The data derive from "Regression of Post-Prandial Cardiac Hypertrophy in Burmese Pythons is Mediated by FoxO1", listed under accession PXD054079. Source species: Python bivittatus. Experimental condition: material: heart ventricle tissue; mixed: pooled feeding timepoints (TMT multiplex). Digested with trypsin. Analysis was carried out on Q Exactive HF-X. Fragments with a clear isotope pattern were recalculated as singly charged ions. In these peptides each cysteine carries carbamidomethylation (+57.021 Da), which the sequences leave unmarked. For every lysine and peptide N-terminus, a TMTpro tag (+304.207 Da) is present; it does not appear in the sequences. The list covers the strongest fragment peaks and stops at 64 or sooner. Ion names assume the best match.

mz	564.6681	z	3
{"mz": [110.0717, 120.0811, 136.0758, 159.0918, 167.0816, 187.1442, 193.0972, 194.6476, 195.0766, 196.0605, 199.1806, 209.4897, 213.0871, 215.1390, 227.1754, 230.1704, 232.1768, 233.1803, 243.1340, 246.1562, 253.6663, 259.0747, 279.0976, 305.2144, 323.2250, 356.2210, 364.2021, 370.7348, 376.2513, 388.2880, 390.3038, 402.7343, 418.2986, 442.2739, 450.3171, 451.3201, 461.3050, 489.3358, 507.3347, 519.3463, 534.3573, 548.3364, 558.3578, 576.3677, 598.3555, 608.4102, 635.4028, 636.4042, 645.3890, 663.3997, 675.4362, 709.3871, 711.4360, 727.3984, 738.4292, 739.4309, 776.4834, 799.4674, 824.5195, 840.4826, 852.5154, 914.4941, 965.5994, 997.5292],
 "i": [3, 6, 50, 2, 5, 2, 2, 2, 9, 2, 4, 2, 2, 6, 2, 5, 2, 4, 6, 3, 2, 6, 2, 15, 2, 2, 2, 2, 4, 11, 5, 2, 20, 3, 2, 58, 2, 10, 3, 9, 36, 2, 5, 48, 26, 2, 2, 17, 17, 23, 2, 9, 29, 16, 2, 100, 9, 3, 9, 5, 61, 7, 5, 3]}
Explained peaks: {"451.3201": "y1 +K", "598.3555": "y2 +M[Oxidation]", "727.3984": "y3 +E", "364.2021": "y3 2+", "840.4826": "y4 +L", "418.2986": "b1 +I", "519.3463": "b2 +T", "576.3677": "b3 +G", "739.4309": "b4 +Y", "852.5154": "b5 +L", "965.5994": "b6 +L", "534.3573": "y2-CH4SO", "663.3997": "y3-CH4SO", "709.3871": "y3-H2O", "776.4834": "y4-CH4SO", "558.3578": "b3-H2O", "390.3038": "a1", "711.4360": "a4", "824.5195": "a5", "199.1806": "internal LL-CO", "215.1390": "internal LE-CO", "227.1754": "internal LL", "243.1340": "internal LE", "356.2210": "internal LLE", "136.0758": "Y immonium", "305.2144": "intact tag"}
Likeliest peptide: ITGYLLEM[Oxidation]K
Posterior probability: 0.99
Monoisotopic mass: 1690.9825 Da
Precursor error: -0.0 ppm
Share of listed intensity explained: 78%
Bonds covered: 8 of 8
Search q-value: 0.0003
Protein match: Titin (TTN, A0A9F5I8Y1)
Precursor neutral mass: 1690.982 Da
Residues whose order the peaks leave open: none